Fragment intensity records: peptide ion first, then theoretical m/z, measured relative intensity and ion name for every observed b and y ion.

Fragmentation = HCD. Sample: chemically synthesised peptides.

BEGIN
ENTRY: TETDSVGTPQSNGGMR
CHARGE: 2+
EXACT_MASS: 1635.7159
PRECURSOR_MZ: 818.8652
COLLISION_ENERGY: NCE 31
'175.119','100' = y1
'231.098','6' = b2
'306.159','1' = y2
'332.145','1' = b3
'420.202','1' = y4
'423.698','1' = y8^2+
'447.172','1' = b4
'534.204','1' = b5
'621.277','1' = y6
'633.273','1' = b6
'690.294','1' = b7
'749.336','1' = y7
'846.389','8' = y8
'947.436','1' = y9
'1004.458','9' = y10
'1103.526','2' = y11
'1190.558','1' = y12
'1305.585','1' = y13
'1406.633','1' = y14
END

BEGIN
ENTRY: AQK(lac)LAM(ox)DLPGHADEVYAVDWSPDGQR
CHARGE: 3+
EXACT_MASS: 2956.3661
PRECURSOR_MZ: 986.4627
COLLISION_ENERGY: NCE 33
'175.119','78' = y1
'200.103','20' = b2
'360.199','71' = y3
'400.219','100' = b3
'513.303','21' = b4
'572.279','57' = y5
'659.311','51' = y6
'845.390','74' = y7
'846.403','57' = b7
'914.433','16' = b16^2+
'960.417','83' = y8
'999.951','23' = y18^2+
'1059.485','47' = y9
'1130.522','28' = y10
'1293.586','77' = y11
'1392.654','24' = y12
END

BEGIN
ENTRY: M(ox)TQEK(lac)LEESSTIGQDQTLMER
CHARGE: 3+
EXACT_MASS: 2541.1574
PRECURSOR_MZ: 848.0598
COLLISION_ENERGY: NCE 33
'175.119','29' = y1
'819.392','27' = b6
'892.419','32' = y7
'1020.478','17' = y8
'1077.477','100' = b8
'1077.499','100' = y9
'1190.583','33' = y10
END

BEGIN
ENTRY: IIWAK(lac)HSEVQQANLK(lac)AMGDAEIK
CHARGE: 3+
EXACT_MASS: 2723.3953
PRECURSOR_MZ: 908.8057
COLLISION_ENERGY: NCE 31
'147.113','24' = y1
'227.175','37' = b2
'260.197','30' = y2
'288.155','7' = y5^2+
'389.239','7' = y3
'413.255','21' = b3
'460.277','29' = y4
'517.763','3' = y9^2+
'519.274','7' = b8^2+
'574.305','12' = y10^2+
'575.304','29' = y5
'631.326','8' = y11^2+
'632.325','44' = y6
'684.408','10' = b5
'696.867','18' = b11^2+
'763.365','61' = y7
'789.407','19' = b13^2+
'821.467','18' = b6
'834.403','100' = y8
'845.949','10' = b14^2+
'908.499','6' = b7
'908.959','16' = y16^2+
'1034.519','54' = y9
'1037.542','21' = b8
'1136.610','32' = b9
'1147.603','15' = y10
'1168.589','2' = b20^2+
'1249.621','9' = y21^2+
'1261.646','36' = y11
'1264.668','20' = b10
'1332.683','14' = y12
'1392.727','5' = b11
'1463.764','8' = b12
'1577.807','4' = b13
END

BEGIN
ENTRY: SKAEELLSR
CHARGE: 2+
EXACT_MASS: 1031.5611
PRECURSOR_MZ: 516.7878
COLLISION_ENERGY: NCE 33
'175.119','14' = y1
'216.134','18' = b2
'262.151','4' = y2
'287.171','6' = b3
'375.235','6' = y3
'416.214','2' = b4
'473.272','8' = y8^2+
'488.319','10' = y4
'545.257','1' = b5
'617.362','17' = y5
'658.341','1' = b6
'746.404','29' = y6
'771.425','1' = b7
'817.441','100' = y7
END